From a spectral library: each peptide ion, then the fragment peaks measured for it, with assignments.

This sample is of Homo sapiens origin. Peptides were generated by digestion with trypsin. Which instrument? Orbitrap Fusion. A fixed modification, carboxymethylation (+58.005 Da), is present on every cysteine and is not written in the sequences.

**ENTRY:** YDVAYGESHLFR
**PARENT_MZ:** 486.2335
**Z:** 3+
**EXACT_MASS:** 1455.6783
|ProductMz|Int.|assignment|
|---|---|---|
|129.102|44||
|133.060|45||
|136.075|1000|imm Y|
|143.117|59|int VA-CO|
|144.101|89||
|145.580|34||
|147.044|45||
|147.112|39||
|149.029|42||
|149.039|54||
|149.059|59||
|171.112|80|int VA|
|173.442|280||
|175.118|93|y1|
|183.704|33||
|187.107|119|int DV-CO|
|198.135|39||
|207.112|293|int AY-CO|
|215.102|88|int DV|
|221.090|39|int YG|
|233.091|173||
|235.107|47|int AY|
|251.102|248|a2|
|279.097|311|b2|
|286.139|115|int DVA|
|286.669|60|y4²⁺|
|322.185|114|y2|
|330.185|106|y5²⁺|
|376.112|38||
|389.243|34||
|399.727|99||
|400.229|231||
|414.702|44|y7-NH3²⁺|
|423.216|341|y7²⁺|
|432.217|51||
|435.271|126|y3|
|468.246|41||
|504.749|544|y8²⁺|
|531.279|42||
|540.267|422|y9²⁺|
|572.329|139|y4|
|589.801|91|y10²⁺|
|659.361|307|y5|
|701.388|53||
|702.392|101||
|788.402|140|y6|
|799.449|124||
|845.425|695|y7|
|856.373|45||
|1008.487|324|y8|
|1079.525|175|y9|
Reliability: 99%

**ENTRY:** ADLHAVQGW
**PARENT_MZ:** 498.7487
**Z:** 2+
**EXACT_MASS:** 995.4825
|ProductMz|Int.|assignment|
|---|---|---|
|101.071|41|imm Q|
|110.071|115|imm H|
|120.081|23||
|129.102|104||
|130.065|86||
|132.081|93||
|141.065|30||
|146.060|29||
|159.077|26|a2|
|159.091|449|imm W|
|168.076|25||
|186.087|25|int QG|
|187.070|32|b2|
|187.086|92|y1-H2O|
|188.070|1000||
|205.097|676|y1|
|209.103|56|int HA|
|213.086|25||
|216.113|184||
|244.108|176|y2-H2O|
|251.150|58|int LH|
|262.118|737|y2|
|290.165|80||
|308.171|38|int HAV|
|322.186|86|int LHA|
|327.147|35||
|355.138|26||
|366.176|32|int DLH|
|372.165|110|y3-H2O|
|373.151|54|y3-NH3|
|374.696|26||
|390.178|27|y3|
|409.218|151|a4|
|421.255|54|int LHAV|
|436.233|54||
|437.214|321|b4|
|467.231|108||
|476.235|20||
|480.255|169|a5|
|486.233|27||
|490.239|44|precursor-NH3²⁺|
|494.233|27||
|508.250|710|b5|
|536.282|42||
|549.314|57||
|579.323|134|a6|
|589.308|51|b6-H2O|
|606.333|41||
|607.318|526|b6|
|622.290|20||
|624.343|82||
|636.309|20||
|664.338|51||
|693.330|21||
|697.330|25|y6|
|707.380|39|a7|
|721.359|21||
|735.374|259|b7|
|747.372|29||
|748.400|21||
|764.402|28|a8|
|774.387|27|b8-H2O|
|775.370|105|b8-NH3|
|792.395|199|b8|
Reliability: 99%

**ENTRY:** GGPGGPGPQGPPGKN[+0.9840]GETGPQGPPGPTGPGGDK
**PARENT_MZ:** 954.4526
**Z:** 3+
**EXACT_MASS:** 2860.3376
|ProductMz|Int.|assignment|
|---|---|---|
|173.416|168||
|269.123|109|b4|
|326.145|227|b5|
|423.198|95|b6|
|462.206|230|b7-H2O|
|473.234|192|y5|
|480.219|185|b7|
|490.244|173|y11²⁺|
|530.255|179|y6|
|631.308|282|y7|
|659.822|219|y15²⁺|
|687.323|119|b9-H2O|
|705.332|198|b9|
|710.347|132|y16²⁺|
|728.357|195|y8|
|728.888|144||
|744.344|191|b10-H2O|
|745.324|103|b10-NH3|
|762.356|236|b10|
|772.359|95|b18²⁺|
|785.376|176|y9|
|800.866|102|b19²⁺|
|803.373|162|y18²⁺|
|840.068|89||
|846.072|701||
|849.405|210|b20²⁺|
|853.748|88||
|865.075|241||
|867.412|116||
|867.924|214||
|873.128|104||
|882.426|348|y10|
|896.425|133||
|910.435|141||
|910.745|121||
|913.413|104|b21²⁺|
|914.510|102||
|916.438|777|y20-NH3²⁺|
|933.430|119|b22-NH3²⁺|
|941.940|165|b22²⁺|
|948.445|476|precursor-H2O³⁺|
|979.482|1000|y11|
|1001.979|227|y22²⁺|
|1036.500|803|y12|
|1041.979|131|y23-NH3²⁺|
|1050.499|539|y23²⁺|
|1070.009|101|y24-H2O²⁺|
|1070.496|98|y24-NH3²⁺|
|1079.016|384|y24²⁺|
|1121.518|101||
|1141.572|165|b14|
|1191.572|288|y26²⁺|
|1220.079|141|y27²⁺|
|1256.591|232|b15|
|1259.613|94|y28-H2O²⁺|
|1260.099|106|y28-NH3²⁺|
|1261.615|156|y14|
|1268.599|455|y28²⁺|
|1297.129|138|y29²⁺|
|1318.633|214|y15|
|1325.619|133|y30²⁺|
|1605.749|221|y18|
|1606.727|151||
|1720.748|127|y19|
Reliability: 95%

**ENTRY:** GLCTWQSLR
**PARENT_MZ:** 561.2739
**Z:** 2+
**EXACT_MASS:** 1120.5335
|ProductMz|Int.|assignment|
|---|---|---|
|109.608|33||
|110.070|77||
|112.939|38||
|116.070|59||
|120.065|87||
|120.080|143||
|129.101|121||
|134.026|427||
|143.106|78||
|143.117|1000|a2|
|147.412|40||
|159.091|100|imm W|
|171.112|365|b2|
|175.118|169|y1|
|177.102|67||
|185.091|57||
|187.107|86||
|201.124|58|int SL|
|215.139|70||
|235.074|97||
|261.164|53||
|288.202|75|y2|
|313.161|113||
|313.604|51||
|320.273|57||
|323.173|92||
|325.185|63||
|332.128|136|b3|
|336.676|63|y5-NH3²⁺|
|341.183|139||
|345.189|76|y5²⁺|
|365.198|63||
|375.234|417|y3|
|421.220|82||
|450.758|93||
|466.636|56||
|467.220|65|y7-H2O²⁺|
|503.292|582|y4|
|512.226|172||
|539.718|64||
|552.220|100||
|552.714|67||
|580.303|70||
|589.317|102||
|589.627|77||
|589.969|77||
|640.658|61||
|689.371|797|y5|
|702.413|64||
|790.419|771|y6|
|841.418|209||
|900.521|106||
|951.433|991|y7|
|993.366|67||
Reliability: 99%